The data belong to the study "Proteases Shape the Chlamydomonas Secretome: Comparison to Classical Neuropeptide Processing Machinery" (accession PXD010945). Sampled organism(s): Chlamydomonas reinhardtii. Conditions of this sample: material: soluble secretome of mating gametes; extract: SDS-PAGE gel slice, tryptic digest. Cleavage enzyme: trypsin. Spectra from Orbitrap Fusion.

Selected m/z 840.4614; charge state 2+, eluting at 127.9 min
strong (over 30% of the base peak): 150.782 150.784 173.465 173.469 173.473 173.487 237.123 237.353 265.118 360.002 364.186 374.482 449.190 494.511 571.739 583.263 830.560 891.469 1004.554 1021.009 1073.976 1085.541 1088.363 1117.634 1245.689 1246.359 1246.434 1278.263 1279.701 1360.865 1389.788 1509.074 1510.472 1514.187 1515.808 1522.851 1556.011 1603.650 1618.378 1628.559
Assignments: y8 at 891.469 | y9 +L at 1004.554 | y10 +L at 1117.634 | y11 +Q at 1245.689 | b2 +TY at 265.118 | b3 +V at 364.186 | a2 at 237.123
Best candidate: TYVAQLLENVFLGGR
Match confidence: high, 90%
Modifications: none
Calculated mass: 1678.9043 Da
Error: +2.4 ppm
From protein: SAM domain-containing protein (CHLRE_10g419950v5, A0A2K3D937)
Position in protein: 320-334
Taxon: Chlamydomonas reinhardtii
Stretches of unproven order: T1-Y2, E8-R15